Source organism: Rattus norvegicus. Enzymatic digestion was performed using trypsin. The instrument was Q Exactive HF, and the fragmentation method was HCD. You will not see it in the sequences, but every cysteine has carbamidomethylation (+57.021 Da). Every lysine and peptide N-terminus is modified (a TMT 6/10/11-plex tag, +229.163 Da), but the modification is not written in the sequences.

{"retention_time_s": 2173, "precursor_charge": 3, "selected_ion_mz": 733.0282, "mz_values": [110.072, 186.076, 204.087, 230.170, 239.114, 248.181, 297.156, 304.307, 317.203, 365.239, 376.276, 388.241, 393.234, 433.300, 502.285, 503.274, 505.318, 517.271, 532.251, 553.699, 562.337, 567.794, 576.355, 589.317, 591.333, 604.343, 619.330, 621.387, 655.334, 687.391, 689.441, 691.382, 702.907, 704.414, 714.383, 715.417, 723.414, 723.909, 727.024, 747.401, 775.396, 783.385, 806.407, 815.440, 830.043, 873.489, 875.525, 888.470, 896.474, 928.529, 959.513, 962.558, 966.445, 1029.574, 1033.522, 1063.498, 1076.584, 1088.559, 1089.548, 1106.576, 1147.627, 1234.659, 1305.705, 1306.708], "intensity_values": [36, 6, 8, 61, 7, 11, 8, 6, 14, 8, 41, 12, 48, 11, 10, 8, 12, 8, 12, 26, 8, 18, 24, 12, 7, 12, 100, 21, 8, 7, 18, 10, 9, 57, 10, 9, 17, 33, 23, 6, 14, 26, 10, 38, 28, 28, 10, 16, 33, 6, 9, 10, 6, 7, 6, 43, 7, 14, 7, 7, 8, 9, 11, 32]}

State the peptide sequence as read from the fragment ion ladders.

The precursor at m/z 733.0282 with charge 3+ has a neutral mass of 2196.063 Da.

y series, C-terminal end first, starting from the mass of water plus a proton (19.018):
y1 376.276: +357.258 = K(+229.16)
y2 433.300: +57.024 = G
y3 562.337: +129.037 = E
y4 691.382: +129.045 = E
y5 806.407: +115.025 = D
y6 966.445: +160.038 = C(+57.02)
y7 1063.498: +97.053 = P
Spacing between the final y ion and MH+: 1133.57 = a gap, left open

The b-ion series, read from the N-terminus, with a start of 1.007 (one proton):
b? 655.334: +654.327 = a gap, left open
b? 783.385: +128.051 = Q
b? 896.474: +113.089 = L/I
b? 1033.522: +137.048 = H

The complement of y 1063.498 lies 101.06 from b 1033.522: T

Putting the steps together: <gap 654.327>QLHTPCDEEGK. This is not a full sequence. Mass does not tell L from I, so L stands for either.

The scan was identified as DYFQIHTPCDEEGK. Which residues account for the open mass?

654.327: (tmt)-DYF, 654.322 by calculation
Peptide mass: 2196.056 Da (calculated).

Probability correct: 98%
Fragment annotation: y1+ at 376.276; y2+ at 433.300; y3+ at 562.337; y4+ at 691.382; y5+ at 806.407; y6+ at 966.445; y7+ at 1063.498; y7++ at 532.251; b3+ at 655.334; b4+ at 783.385; b5+ at 896.474; b6+ at 1033.522; b6++ at 517.271; b7++ at 567.794; a1+ at 317.203; precursor-H2O+++ at 727.024; H immonium at 110.072; tag ion at 230.170